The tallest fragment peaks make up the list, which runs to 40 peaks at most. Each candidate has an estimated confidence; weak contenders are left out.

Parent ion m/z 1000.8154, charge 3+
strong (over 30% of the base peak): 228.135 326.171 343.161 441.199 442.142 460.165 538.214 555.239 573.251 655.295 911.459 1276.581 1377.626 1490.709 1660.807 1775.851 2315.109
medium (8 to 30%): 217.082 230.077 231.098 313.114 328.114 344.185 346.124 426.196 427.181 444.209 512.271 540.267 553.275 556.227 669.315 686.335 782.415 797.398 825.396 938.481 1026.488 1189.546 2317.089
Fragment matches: 553.275 is y4, 782.415 is y6, 911.459 is y7, 1026.488 is y8, 1189.546 is y9, 1276.581 is y10, 1377.626 is y11, 1490.709 is y12, 1660.807 is y14, 1775.851 is y15, 2315.109 is y20, 228.135 is b2, 343.161 is b3, 444.209 is b4, 573.251 is b5, 686.335 is b6, 426.196 is b4-H2O, 427.181 is b4-NH3, 555.239 is b5-H2O, 556.227 is b5-NH3, 669.315 is b6-NH3, 217.082 is internal-DT, 230.077 is internal-ND, 231.098 is internal-TE, 326.171 is internal-PVE, 328.114 is internal-DTE-H2O, 346.124 is internal-DTE, 441.199 is internal-PVED, 460.165 is internal-NDTE, 540.267 is internal-PVEDV, 655.295 is internal-PVEDVD
Likeliest peptide: LNDTEIPVEDVDGLLTSYDETKNTYR
Confidence: high
Mass error: -0.1 ppm | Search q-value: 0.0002

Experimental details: Organism(s): Verticillium dahliae JR2. Sample conditions: strain: JR2; material: mycelium; medium: potato dextrose medium; time: 5 days growth; extract: GFP-Trap pull-down eluate. Protease for the digest: trypsin. Instrument of acquisition: Q Exactive HF. Processing: isotope clusters collapsed and converted to charge 1; other peaks left as measured.